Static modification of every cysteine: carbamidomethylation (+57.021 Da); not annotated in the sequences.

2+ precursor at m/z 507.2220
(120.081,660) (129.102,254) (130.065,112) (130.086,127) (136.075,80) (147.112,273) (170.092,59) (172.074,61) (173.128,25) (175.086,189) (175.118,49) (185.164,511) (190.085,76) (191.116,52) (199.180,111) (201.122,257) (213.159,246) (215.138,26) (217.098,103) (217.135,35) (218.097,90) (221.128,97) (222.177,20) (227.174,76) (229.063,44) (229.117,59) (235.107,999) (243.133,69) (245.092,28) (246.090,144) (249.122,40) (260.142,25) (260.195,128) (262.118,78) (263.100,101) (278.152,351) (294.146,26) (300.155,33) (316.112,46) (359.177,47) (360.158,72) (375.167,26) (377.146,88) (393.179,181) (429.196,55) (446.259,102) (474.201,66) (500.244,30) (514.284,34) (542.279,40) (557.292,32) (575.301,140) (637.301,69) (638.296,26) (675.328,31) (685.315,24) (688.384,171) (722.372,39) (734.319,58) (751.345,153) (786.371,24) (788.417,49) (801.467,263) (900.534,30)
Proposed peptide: DFNMIDMK
Confidence: very high, 99%
Next best: none found
Modified residues: none | Elemental formula: C43H68N10O14S2 | Calculated mass: 1012.4358 Da | Cleavages seen: 5 of 7 | Protein: DNA-directed RNA polymerase I subunit RPA1 (Polr1a, O35134) | Observed mass: 1012.429 Da
Ions assigned:
120.081	imm F
129.102	y1-H2O
130.086	y1-NH3
147.112	y1
201.122	int. ID-CO
218.097	int. NM-CO
229.117	int. ID
235.107	a2
245.092	b2-H2O
246.090	int. NM
260.142	y2-H2O
262.118	int. FN
263.100	b2
278.152	y2
360.158	int. MID
375.167	y3-H2O
377.146	b3
393.179	y3
474.201	int. NMID
637.301	y5
734.319	y6-NH3
751.345	y6
Looks chimeric with: LVILEGELK (2+), giving b2 213.159, y2 260.195, y4 446.259, y5 575.301, y6 688.384, y7 801.467, y8 900.534

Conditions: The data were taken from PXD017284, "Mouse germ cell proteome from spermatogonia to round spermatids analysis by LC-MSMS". This sample is of Mus musculus origin. Sample details: material: male germ cells; fraction: fraction 1. The proteins had been digested by trypsin. Spectra from Q Exactive HF, fragmentation method HCD.